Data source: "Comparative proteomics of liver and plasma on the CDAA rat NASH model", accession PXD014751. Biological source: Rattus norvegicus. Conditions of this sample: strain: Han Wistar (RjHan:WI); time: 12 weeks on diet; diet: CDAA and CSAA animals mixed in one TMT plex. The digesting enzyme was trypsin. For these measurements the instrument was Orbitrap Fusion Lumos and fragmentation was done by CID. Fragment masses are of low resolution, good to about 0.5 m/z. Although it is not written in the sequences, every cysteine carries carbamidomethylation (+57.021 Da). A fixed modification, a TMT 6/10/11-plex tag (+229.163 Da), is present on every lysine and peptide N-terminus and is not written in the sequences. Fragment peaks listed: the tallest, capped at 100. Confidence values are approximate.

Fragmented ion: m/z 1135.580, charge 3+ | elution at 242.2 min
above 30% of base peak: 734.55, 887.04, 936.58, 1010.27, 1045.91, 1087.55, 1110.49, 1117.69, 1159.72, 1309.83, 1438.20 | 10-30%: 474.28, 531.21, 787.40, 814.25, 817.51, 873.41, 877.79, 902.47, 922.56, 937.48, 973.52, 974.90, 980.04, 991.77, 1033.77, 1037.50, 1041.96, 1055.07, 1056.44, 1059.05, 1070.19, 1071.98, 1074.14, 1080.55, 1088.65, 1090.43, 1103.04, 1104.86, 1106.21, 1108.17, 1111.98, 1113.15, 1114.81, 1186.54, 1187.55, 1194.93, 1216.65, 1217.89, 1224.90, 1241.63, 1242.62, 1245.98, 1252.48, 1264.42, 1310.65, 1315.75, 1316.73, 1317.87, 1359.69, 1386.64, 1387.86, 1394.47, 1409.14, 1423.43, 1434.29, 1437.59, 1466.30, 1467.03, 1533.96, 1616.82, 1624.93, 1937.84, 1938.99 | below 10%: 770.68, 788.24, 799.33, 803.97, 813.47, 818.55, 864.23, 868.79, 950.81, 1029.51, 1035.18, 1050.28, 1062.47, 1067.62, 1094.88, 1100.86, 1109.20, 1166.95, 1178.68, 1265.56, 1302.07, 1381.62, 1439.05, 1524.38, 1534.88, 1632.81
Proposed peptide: EGDLSTKYDASFVFAEVNADVVDWIR
Confidence: confident
Other contenders: none
Molecular formula: C149[13C]8H236N34[15N]2O48; Monoisotopic mass: 3403.7342 Da; Share of listed intensity explained: 47%; Bond coverage: 15 of 25; Taxon: Rattus norvegicus; Neutral mass: 3403.718 Da; Order not fixed by the main ion series: E1-D3, S5-D9, A10-S11, V22-D23, W24-R26
What each peak is: 474.28 [y3] | 531.21 [b3] | 734.55 [b9++] | 787.40 [y6] | 788.24 [y6 M+1] | 813.47 [b11++] | 887.04 [b12++] | 902.47 [y7] | 936.58 [b13++] | 973.52 [y8] | 1010.27 [b14++] | 1045.91 [b15++] | 1087.55 [y9] | 1088.65 [y9 M+1] | 1110.49 [b16++] | 1159.72 [b17++] | 1186.54 [y10] | 1187.55 [y10 M+1] | 1216.65 [b18++] | 1252.48 [b19++] | 1309.83 [b20++] | 1315.75 [y11] | 1316.73 [y11 M+1] | 1359.69 [b21++] | 1381.62 [y22++] | 1386.64 [y12] | 1438.20 [y23++] | 1466.30 [b23++] | 1632.81 [y14] | 1937.84 [y17] | 1938.99 [y17 M+1]